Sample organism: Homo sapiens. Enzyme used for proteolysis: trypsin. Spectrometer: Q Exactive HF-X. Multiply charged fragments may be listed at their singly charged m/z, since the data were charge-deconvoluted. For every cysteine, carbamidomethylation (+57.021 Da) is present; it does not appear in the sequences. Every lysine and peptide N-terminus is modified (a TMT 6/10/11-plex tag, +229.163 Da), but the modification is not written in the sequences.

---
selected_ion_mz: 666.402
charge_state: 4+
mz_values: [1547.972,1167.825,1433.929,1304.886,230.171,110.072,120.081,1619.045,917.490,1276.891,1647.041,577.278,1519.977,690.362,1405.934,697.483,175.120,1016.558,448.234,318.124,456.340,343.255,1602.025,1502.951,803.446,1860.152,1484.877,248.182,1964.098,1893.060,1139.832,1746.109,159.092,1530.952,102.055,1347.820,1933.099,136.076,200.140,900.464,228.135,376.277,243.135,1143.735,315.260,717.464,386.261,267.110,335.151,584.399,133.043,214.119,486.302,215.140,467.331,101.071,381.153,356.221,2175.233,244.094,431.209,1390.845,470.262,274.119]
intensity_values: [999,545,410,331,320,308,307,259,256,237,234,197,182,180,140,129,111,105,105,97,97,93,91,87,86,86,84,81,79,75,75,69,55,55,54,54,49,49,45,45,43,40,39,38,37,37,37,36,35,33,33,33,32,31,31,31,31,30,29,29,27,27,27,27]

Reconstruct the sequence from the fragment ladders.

Precursor neutral mass is 2661.579 Da (m/z 666.402, charge state 4+).

y series, reading in from the C-terminus, initial value water plus a proton (19.018):
y1 175.120: +156.102 = R
y2 335.151: +160.031 = C(+57.02)
y3 448.234: +113.083 = L/I
y4 577.278: +129.044 = E
y5 690.362: +113.084 = L/I
y6 803.446: +113.084 = L/I
y7 917.490: +114.044 = N
y8 1016.558: +99.068 = V
Remainder from the last y ion to MH+: 1646.03 = residues left unassigned

b series | from N-terminus | start H+ (1.007):
b1 343.255: +342.248 = L/I with the terminal +229.16
b2 456.340: +113.085 = L/I
b3 584.399: +128.059 = Q
b4 697.483: +113.084 = L/I
b6 1167.825: +470.342 = possibly K(+229.16) + L/I
b7 1304.886: +137.061 = H
b8 1433.929: +129.043 = E
b9 1547.972: +114.043 = N
b10 1647.041: +99.069 = V
b11 1746.109: +99.068 = V
b12 1860.152: +114.043 = N

From these steps alone: LLQL<gap 470.342>HENVVNLLELCR. L is written for L/I.

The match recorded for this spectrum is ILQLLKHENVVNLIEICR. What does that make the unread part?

470.342: LK[+229.1629], 470.342 by calculation
The peptide's calculated mass is 2661.577 Da.

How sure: very strong
Assignments: [(175.12, "y1 +R"), (335.15, "y2 +C"), (448.23, "y3 +I"), (577.28, "y4 +E"), (690.36, "y5 +I"), (803.45, "y6 +L"), (917.49, "y7 +N"), (1016.56, "y8 +V"), (343.26, "b1 +I"), (456.34, "b2 +L"), (584.40, "b3 +Q"), (697.48, "b4 +L"), (1167.83, "b6 +LK"), (1304.89, "b7 +H"), (1433.93, "b8 +E"), (717.46, "b8^2"), (1547.97, "b9 +N"), (1647.04, "b10 +V"), (1746.11, "b11 +V"), (1860.15, "b12 +N"), (318.12, "y2-NH3"), (431.21, "y3-NH3"), (900.46, "y7-NH3"), (1530.95, "b9-NH3"), (315.26, "a1"), (1139.83, "a6"), (1276.89, "a7"), (1405.93, "a8"), (1519.98, "a9"), (1619.05, "a10"), (200.14, "internal NL-CO"), (214.12, "internal NV"), (215.14, "internal IE-CO"), (228.14, "internal NL"), (243.14, "internal IE"), (244.09, "internal EN"), (267.11, "internal HE"), (356.22, "internal LIE"), (381.15, "internal HEN"), (470.26, "internal NLIE"), (101.07, "immonium Q"), (102.06, "immonium E"), (110.07, "immonium H"), (133.04, "immonium C(cam)"), (230.17, "cleaved tag")]